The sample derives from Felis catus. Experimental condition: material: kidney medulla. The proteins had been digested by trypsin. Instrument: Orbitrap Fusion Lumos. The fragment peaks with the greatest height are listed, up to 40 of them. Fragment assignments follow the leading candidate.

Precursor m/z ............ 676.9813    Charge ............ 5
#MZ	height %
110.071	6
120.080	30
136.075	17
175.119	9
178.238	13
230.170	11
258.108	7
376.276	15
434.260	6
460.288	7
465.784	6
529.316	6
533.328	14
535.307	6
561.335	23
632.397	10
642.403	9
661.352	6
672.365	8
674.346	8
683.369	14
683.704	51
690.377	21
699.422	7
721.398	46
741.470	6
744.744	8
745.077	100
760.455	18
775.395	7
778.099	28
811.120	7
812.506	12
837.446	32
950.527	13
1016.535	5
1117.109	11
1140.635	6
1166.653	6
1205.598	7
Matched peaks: 745.077 = b14 3+, 683.704 = b12 3+, 721.398 = b13 3+, 837.446 = y7, 120.080 = F immonium, 778.099 = b15 3+, 561.335 = y5, 690.377 = y6, 950.527 = y8, 1117.109 = b14 2+, 230.170 = intact tag, 175.119 = y1, 672.365 = y6-H2O, 460.288 = y4, 811.120 = b16 3+, 1166.653 = b15 2+, 465.784 = b4 2+, 1016.535 = b12-NH3 2+
Best match: [+229.1629]-VK[+229.1629]EDEDDK[+229.1629]TVSDLAVVLFETATLR
Certainty: probable, 90%
Formula: C141[13C]12H253N32[15N]3O49
Calculated monoisotopic mass: 3379.8695 Da
Cleavages seen: 11 of 23
From protein: Histidine kinase/HSP90-like ATPase domain-containing protein (HSP90B1, A0ABI7Y6V5)
Protein positions: 617-640
Protein's organism: Felis catus
Order not shown by the fragments: V1-D4, E5-D12, A21-L23